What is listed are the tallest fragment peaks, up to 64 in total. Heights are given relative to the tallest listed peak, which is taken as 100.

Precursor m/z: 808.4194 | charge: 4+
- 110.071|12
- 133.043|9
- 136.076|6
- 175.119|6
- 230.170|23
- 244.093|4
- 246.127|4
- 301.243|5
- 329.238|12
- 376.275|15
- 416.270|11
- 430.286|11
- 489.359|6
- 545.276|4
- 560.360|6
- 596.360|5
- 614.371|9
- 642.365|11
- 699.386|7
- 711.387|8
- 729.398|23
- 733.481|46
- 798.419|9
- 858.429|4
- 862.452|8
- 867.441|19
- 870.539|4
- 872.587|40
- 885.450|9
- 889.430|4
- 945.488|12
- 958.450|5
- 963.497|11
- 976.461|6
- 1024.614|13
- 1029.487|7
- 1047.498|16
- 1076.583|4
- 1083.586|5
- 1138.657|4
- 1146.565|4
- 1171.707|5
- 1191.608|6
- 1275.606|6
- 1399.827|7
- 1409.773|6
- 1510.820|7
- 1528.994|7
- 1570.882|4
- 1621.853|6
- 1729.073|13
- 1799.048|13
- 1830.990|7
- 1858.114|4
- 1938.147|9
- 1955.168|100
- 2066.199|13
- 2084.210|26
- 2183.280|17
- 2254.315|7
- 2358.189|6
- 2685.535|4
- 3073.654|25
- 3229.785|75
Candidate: [TMT6plex]-VTPN[Deamidated]GYTLDQC[Carbamidomethyl]IQTGVDNPGHPFIK[TMT6plex] (confidence 0.98)
Molecular formula: C138[13C]8H226N34[15N]2O44S; Calculated monoisotopic mass: 3229.6483 Da; Matched intensity: 31%; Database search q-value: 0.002; Precursor neutral mass: 3229.648 Da
Labelled peaks: 376.275 [y1] | 489.359 [y2] | 733.481 [y4] | 870.539 [y5] | 1024.614 [y7] | 1138.657 [y8] | 1409.773 [y11] | 1510.820 [y12] | 329.238 [b1] | 430.286 [b2] | 642.365 [b4] | 699.386 [b5] | 862.452 [b6] | 963.497 [b7] | 1076.583 [b8] | 1191.608 [b9] | 1621.853 [y13-NH3] | 945.488 [b7-H2O] | 301.243 [a1] | 614.371 [a4] | 110.071 [H immonium] | 133.043 [C(cam) immonium] | 136.076 [Y immonium] | 230.170 [intact tag]

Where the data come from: Biological source: Homo sapiens. Experimental condition: material: esophageal biopsy; multiplexed: Barrett's esophagus, paired adjacent normal and non-Barrett's control biopsies. Digestion enzyme: trypsin. Instrument of acquisition: Q Exactive HF-X. Note that fragments of known charge are reported as if singly charged.